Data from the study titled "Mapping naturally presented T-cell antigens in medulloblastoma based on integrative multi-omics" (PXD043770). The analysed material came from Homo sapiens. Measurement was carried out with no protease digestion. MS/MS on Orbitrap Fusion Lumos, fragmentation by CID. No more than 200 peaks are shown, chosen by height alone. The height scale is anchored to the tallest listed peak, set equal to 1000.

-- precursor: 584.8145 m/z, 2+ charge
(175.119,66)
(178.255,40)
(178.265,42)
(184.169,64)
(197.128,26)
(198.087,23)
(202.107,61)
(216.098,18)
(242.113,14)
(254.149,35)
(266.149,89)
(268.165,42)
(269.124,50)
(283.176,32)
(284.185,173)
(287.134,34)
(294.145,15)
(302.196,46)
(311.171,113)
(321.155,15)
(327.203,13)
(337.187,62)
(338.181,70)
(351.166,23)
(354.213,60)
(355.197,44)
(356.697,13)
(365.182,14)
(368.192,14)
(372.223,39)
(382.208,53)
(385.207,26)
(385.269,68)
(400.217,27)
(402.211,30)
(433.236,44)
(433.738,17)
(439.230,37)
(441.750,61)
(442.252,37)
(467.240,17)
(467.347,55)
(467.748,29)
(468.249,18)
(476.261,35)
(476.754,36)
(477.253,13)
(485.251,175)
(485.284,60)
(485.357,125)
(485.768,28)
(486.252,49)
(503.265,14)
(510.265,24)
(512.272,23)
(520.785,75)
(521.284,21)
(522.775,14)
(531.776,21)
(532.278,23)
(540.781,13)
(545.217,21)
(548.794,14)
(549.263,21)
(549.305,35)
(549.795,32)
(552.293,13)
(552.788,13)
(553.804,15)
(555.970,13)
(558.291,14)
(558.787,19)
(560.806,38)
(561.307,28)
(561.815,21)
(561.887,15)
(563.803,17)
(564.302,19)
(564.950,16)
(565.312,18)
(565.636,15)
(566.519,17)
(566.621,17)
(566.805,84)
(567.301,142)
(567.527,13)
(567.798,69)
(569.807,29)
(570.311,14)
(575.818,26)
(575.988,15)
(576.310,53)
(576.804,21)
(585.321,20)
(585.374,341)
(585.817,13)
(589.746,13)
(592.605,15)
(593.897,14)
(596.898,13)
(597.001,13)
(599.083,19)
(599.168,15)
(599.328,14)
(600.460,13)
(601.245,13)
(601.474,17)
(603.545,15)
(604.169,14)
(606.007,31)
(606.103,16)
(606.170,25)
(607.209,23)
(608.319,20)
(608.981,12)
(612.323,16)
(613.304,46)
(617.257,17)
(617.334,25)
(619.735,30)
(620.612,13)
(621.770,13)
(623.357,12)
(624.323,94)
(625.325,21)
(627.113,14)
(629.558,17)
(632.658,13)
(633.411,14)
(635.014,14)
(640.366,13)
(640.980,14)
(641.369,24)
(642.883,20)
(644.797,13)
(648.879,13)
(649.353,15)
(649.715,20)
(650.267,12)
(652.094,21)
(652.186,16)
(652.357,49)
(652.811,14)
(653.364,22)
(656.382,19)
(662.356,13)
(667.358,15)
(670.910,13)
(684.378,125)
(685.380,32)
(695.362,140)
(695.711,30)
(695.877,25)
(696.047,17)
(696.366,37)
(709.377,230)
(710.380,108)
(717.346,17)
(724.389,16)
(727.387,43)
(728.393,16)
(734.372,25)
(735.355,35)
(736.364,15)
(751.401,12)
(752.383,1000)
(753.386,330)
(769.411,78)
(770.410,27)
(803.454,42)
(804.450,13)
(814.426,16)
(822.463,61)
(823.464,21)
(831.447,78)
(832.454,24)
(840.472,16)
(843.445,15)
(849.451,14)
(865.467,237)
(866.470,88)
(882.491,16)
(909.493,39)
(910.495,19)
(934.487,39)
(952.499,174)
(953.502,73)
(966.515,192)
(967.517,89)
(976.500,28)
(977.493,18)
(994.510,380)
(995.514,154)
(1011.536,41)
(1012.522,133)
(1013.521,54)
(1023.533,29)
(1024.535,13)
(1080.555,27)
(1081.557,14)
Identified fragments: y1 175.119; GAS-H2O internal 198.087; GAS internal 216.098; b4-H2O 269.124; b4 287.134; y2-NH3 321.155; y2 338.181; y5 2+ 356.697; a5 372.223; b5-H2O 382.208; y6 2+ 385.207; b5 400.217; y7-NH3 2+ 433.236; y7-NH3 2+ M+1 433.738; b6-H2O 439.230; y7 2+ 441.750; y7 2+ M+1 442.252; y3-H2O 467.240; y8-H2O 2+ 476.261; y8-NH3 2+ 476.754; y8-NH3 2+ M+1 477.253; y3 485.251; b7-H2O 510.265; y9-NH3 2+ 512.272; y9 2+ 520.785; y9 2+ M+1 521.284; y10-NH3 2+ 540.781; y4-NH3 624.323; y4-NH3 M+1 625.325; a8 656.382; b8 684.378; b8 M+1 685.380; y5-NH3 695.362; y6-NH3 752.383; y6-NH3 M+1 753.386; y6 769.411; y6 M+1 770.410; a9 803.454; a9 M+1 804.450; b9-NH3 814.426; b9 831.447; b9 M+1 832.454; y7-NH3 865.467; y7-NH3 M+1 866.470; y7 882.491; y8-NH3 952.499; y8-NH3 M+1 953.502; a10 966.515; a10 M+1 967.517; b10-H2O 976.500; b10 994.510; b10 M+1 995.514; y9-NH3 1023.533; y9-NH3 M+1 1024.535; y10-NH3 1080.555; y10-NH3 M+1 1081.557
Rank 1: AGASLGARFYR (high, 99%)
PTMs: none
Error: -0.4 ppm
Protein match: NADH dehydrogenase [ubiquinone] 1 alpha subcomplex subunit 4-like 2 (NDUFA4L2, Q9NRX3)
Protein positions: 2-12
Organism: Homo sapiens
Stretches of unproven order: A1-G2, A3-S4, A7-R8